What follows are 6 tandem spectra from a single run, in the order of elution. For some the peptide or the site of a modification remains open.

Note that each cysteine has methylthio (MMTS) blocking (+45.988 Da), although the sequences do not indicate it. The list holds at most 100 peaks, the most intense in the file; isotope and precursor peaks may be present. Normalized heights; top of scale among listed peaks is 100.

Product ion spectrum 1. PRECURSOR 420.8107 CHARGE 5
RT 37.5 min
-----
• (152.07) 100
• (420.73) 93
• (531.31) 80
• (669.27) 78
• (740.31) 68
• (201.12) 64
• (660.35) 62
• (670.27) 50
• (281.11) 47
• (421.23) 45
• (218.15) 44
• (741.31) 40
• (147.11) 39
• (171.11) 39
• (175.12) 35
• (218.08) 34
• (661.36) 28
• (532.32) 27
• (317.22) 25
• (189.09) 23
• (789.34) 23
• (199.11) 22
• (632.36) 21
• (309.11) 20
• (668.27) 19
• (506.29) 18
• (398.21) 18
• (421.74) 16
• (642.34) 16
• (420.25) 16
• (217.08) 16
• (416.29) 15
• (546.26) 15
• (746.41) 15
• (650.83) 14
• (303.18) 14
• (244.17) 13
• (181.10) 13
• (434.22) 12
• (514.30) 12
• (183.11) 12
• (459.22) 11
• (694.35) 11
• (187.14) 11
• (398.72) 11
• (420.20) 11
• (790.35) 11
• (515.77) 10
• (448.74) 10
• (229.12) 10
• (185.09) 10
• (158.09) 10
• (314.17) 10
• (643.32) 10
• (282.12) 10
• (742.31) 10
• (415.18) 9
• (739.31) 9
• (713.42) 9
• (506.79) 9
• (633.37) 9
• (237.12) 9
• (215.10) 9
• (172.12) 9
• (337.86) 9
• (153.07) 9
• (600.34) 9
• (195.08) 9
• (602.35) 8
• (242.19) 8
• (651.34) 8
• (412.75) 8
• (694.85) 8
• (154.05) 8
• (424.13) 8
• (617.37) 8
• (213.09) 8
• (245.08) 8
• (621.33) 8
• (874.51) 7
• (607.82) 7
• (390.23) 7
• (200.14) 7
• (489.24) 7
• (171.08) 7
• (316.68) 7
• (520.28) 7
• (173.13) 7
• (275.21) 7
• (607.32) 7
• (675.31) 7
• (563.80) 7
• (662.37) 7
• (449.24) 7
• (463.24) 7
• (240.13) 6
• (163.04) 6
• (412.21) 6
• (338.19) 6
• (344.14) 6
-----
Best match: SEPTLNASSSDHKENSLKR
Assignment confidence: very high, 99%
Precursor error: -3.4 ppm; Intensity explained: 14%; Bond coverage: 11 of 18; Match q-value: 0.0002; Protein: Transcriptional activator of sulfur metabolism MET4 (MET4, P32389); Measured neutral mass: 2099.017 Da
Marked peaks: 158.09 = y1-NH3, 175.12 = y1, 189.09 = a2, 200.14 = y3-NH3(2+), 217.08 = b2, 337.86 = y8(3+), 338.19 = y8(3+) 13C, 415.18 = b4, 434.22 = y11(3+), 463.24 = y12(3+), 506.29 = y8(2+), 506.79 = y8(2+) 13C, 563.80 = y9(2+), 600.34 = y5-NH3, 607.32 = y10(2+), 607.82 = y10(2+) 13C, 617.37 = y5, 650.83 = y11(2+), 651.34 = y11(2+) 13C, 694.35 = y12(2+), 694.85 = y12(2+) 13C, 746.41 = y6, 874.51 = y7

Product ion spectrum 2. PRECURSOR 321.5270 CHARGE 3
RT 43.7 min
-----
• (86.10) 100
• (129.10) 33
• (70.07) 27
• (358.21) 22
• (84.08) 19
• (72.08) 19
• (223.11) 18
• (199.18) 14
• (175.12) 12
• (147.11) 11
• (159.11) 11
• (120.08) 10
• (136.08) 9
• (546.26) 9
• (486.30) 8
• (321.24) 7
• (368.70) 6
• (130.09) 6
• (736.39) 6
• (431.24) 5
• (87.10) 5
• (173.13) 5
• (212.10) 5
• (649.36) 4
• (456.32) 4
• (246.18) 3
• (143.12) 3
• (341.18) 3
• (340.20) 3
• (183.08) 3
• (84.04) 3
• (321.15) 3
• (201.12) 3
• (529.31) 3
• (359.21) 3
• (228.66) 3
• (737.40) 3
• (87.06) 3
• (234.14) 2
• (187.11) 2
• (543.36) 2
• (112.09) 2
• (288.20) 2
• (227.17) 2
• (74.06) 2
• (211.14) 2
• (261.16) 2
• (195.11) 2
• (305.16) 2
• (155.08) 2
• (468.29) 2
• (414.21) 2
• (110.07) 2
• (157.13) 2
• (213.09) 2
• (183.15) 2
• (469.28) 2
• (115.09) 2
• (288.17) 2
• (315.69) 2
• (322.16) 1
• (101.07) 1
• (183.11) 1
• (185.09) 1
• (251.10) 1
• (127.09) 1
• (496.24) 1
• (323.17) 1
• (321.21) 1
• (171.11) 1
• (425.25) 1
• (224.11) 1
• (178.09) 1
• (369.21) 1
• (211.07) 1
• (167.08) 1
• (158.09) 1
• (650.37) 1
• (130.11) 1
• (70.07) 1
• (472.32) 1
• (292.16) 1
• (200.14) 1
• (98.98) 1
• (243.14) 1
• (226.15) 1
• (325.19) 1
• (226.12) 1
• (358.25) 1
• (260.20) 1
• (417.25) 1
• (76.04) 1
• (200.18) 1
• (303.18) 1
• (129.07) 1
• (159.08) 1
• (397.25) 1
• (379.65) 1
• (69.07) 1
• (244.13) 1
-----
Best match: LLSYKPNK
Assignment confidence: very high, 99%
Precursor error: -0.5 ppm; Intensity explained: 68%; Bond coverage: 7 of 7; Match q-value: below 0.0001; Protein: PAB1-binding protein 2 (PBP2, P38151); Measured neutral mass: 961.559 Da
Marked peaks: 70.07 = immonium P, 74.06 = y1(2+), 84.08 = immonium K-NH3, 86.10 = immonium L/I, 87.06 = immonium N, 87.10 = immonium L/I 13C, 129.10 = y1-H2O, 130.09 = y1-NH3, 130.11 = y1-H2O 13C, 136.08 = immonium Y, 147.11 = y1, 173.13 = LS-CO internal, 183.11 = LS-H2O internal, 199.18 = a2, 200.18 = a2 13C, 201.12 = LS internal, 212.10 = PN internal, 223.11 = SY-CO internal, 226.15 = KP internal, 227.17 = b2, 243.14 = y2-H2O, 244.13 = y2-NH3, 251.10 = SY internal, 261.16 = y2, 292.16 = YK internal, 325.19 = y5(2+), 340.20 = y3-H2O, 341.18 = y3-NH3, 358.21 = y3, 359.21 = y3 13C, 368.70 = y6(2+), 369.21 = y6(2+) 13C, 425.25 = y7(2+), 468.29 = y4-H2O, 469.28 = y4-NH3, 486.30 = y4, 649.36 = y5, 650.37 = y5 13C, 736.39 = y6, 737.40 = y6 13C

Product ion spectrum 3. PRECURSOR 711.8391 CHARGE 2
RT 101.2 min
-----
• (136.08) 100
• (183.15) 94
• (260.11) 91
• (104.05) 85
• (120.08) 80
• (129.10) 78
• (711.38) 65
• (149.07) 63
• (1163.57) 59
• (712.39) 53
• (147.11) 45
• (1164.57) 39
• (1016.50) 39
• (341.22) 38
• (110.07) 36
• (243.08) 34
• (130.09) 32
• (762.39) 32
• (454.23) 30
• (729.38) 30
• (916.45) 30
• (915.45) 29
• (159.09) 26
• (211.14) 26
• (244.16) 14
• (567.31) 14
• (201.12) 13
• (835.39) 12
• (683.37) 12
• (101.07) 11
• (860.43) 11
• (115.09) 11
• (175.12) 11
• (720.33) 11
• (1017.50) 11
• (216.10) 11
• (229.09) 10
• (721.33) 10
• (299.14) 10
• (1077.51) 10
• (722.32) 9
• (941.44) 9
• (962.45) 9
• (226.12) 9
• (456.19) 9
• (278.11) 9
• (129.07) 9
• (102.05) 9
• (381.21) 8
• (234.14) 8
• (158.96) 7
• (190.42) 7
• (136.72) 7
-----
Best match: MQFTGYQISGYK
Assignment confidence: very high, 99%
Precursor error: -0.9 ppm; Intensity explained: 51%; Bond coverage: 6 of 11; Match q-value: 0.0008; Protein: GID complex substrate-recognition subunit 4 (VID24, P38263); Measured neutral mass: 1421.664 Da
Marked peaks: 101.07 = immonium Q, 104.05 = immonium M, 120.08 = immonium F, 129.10 = y1-H2O, 130.09 = y1-NH3, 136.08 = immonium Y, 147.11 = y1, 201.12 = IS internal, 243.08 = b2-NH3, 260.11 = b2, 454.23 = y4, 567.31 = y5, 915.45 = y8, 916.45 = y8 13C, 1016.50 = y9, 1017.50 = y9 13C, 1163.57 = y10

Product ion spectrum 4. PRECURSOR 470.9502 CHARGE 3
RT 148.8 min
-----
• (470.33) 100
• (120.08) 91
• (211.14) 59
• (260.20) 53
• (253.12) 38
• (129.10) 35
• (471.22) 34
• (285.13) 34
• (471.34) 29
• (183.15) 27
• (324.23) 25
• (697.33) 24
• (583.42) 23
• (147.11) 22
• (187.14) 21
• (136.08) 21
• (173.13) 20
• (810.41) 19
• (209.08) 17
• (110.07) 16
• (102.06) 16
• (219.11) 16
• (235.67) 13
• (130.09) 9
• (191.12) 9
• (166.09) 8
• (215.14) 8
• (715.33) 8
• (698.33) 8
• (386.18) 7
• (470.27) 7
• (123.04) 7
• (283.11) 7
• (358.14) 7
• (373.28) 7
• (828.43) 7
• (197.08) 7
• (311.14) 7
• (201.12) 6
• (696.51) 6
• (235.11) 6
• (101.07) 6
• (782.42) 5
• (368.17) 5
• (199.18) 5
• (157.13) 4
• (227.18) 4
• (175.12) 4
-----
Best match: FHTIESLLPLIK
Assignment confidence: very high, 99%
Precursor error: +0.4 ppm; Intensity explained: 61%; Bond coverage: 7 of 11; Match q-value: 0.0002; Protein: Recyclin-1 (RCY1, P39531); Measured neutral mass: 1409.829 Da
Marked peaks: 102.06 = immonium E, 110.07 = immonium H, 120.08 = immonium F, 129.10 = y1-H2O, 130.09 = y1-NH3, 147.11 = y1, 173.13 = SL-CO internal, 183.15 = LP-CO internal, 187.14 = y3(2+), 199.18 = LL-CO internal, 201.12 = SL internal, 211.14 = LP internal, 215.14 = TI internal, 227.18 = LL internal, 235.67 = y4(2+), 260.20 = y2, 285.13 = b2, 324.23 = LLP internal, 368.17 = b3-H2O, 373.28 = y3, 386.18 = b3, 583.42 = y5, 697.33 = b6-H2O, 698.33 = b6-H2O 13C, 810.41 = b7-H2O

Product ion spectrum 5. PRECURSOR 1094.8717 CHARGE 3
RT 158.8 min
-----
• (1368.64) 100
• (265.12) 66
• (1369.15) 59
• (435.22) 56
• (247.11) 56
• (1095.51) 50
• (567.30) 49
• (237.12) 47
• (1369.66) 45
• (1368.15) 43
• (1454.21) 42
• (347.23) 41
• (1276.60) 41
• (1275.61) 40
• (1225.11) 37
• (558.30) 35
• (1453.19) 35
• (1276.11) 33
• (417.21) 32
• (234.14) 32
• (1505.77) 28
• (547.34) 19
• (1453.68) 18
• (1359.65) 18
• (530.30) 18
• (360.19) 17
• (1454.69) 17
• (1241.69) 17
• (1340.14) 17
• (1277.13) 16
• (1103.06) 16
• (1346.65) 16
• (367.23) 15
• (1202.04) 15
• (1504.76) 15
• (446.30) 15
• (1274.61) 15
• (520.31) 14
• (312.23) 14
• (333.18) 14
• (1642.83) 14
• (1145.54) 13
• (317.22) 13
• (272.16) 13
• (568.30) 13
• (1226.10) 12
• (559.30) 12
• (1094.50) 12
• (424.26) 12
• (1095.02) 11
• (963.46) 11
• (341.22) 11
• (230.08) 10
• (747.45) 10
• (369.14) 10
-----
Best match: YTIGLGQTNMSFVNDREDIYSMSLTVLSK
Assignment confidence: high, 90%
Precursor error: -0.5 ppm; Intensity explained: 63%; Bond coverage: 12 of 28; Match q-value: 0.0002; Protein: Hydroxymethylglutaryl-CoA synthase (ERG13, P54839); Measured neutral mass: 3281.593 Da
Marked peaks: 234.14 = y2, 237.12 = a2, 247.11 = b2-H2O, 265.12 = b2, 272.16 = TIG internal, 341.22 = IGLG internal, 347.23 = y3, 360.19 = b3-H2O, 417.21 = b4-H2O, 435.22 = b4, 446.30 = y4, 530.30 = b5-H2O, 547.34 = y5, 747.45 = y7, 1225.11 = y21(2+), 1241.69 = y11, 1275.61 = y22(2+), 1276.11 = y22(2+) 13C, 1276.60 = y22(2+) 13C2, 1359.65 = b24-H2O(2+), 1368.15 = y24(2+), 1368.64 = b24(2+), 1369.15 = b24(2+) 13C, 1369.66 = b24(2+) 13C2, 1453.19 = y26(2+), 1453.68 = y26(2+) 13C

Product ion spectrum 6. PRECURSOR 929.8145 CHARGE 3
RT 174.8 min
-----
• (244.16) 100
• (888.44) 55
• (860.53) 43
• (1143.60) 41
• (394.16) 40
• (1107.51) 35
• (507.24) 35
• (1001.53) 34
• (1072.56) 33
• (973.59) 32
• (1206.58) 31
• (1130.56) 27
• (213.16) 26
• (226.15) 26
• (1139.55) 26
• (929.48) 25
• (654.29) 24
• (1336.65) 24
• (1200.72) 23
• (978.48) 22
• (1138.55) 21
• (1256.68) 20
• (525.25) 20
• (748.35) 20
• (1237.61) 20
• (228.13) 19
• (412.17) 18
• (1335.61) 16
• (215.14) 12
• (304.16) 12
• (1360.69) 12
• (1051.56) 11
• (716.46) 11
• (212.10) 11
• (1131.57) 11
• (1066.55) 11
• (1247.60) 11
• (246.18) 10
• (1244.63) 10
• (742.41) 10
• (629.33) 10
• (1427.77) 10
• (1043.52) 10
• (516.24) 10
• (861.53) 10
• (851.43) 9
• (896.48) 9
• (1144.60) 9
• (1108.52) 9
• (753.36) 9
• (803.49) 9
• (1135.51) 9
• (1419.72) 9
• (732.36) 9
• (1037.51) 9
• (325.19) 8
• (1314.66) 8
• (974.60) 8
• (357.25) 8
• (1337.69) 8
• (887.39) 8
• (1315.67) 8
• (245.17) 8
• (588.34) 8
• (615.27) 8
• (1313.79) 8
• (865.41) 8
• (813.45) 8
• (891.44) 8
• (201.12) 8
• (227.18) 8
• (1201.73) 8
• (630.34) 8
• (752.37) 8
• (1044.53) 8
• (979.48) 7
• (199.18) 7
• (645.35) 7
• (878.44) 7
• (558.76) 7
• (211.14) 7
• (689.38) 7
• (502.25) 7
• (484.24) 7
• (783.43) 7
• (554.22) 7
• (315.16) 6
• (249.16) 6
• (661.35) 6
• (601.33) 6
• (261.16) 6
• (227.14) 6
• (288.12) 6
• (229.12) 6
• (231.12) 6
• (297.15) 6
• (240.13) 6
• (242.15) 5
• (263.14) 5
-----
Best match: TLSEAM[Oxidation]VPASMLLLALSM[Oxidation]YTGFAIPK
Assignment confidence: moderate, 65%
Next best: TLSEAMVPASM[Oxidation]LLLALSM[Oxidation]YTGFAIPK - very low, 25%
The doubt is over which residue is modified.
Protein: Pleiotropic ABC efflux transporter of multiple drugs (PDR5, P33302); Measured neutral mass: 2786.422 Da
Marked peaks (best match): 215.14 = b2, 226.15 = y2-H2O, 227.14 = y2-NH3, 244.16 = y2, 245.17 = y2 13C, 288.12 = SEA internal, 357.25 = y3, 484.24 = b5-H2O, 502.25 = b5, 748.35 = b7, 896.48 = y8, 1043.52 = y9, 1044.53 = y9 13C, 1066.55 = y10-CH4SO, 1130.56 = y10, 1131.57 = y10 13C, 1143.60 = y21(2+), 1247.60 = b12, 1314.66 = y12, 1315.67 = y12 13C, 1360.69 = b13, 1427.77 = y13

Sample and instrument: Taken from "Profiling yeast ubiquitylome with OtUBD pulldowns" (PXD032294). The sample is from Saccharomyces cerevisiae. Sample conditions: material: whole cell lysate, affinity pulldown eluate; medium: YPD; time: mid-exponential phase. Protease used: trypsin. Measured on Q Exactive.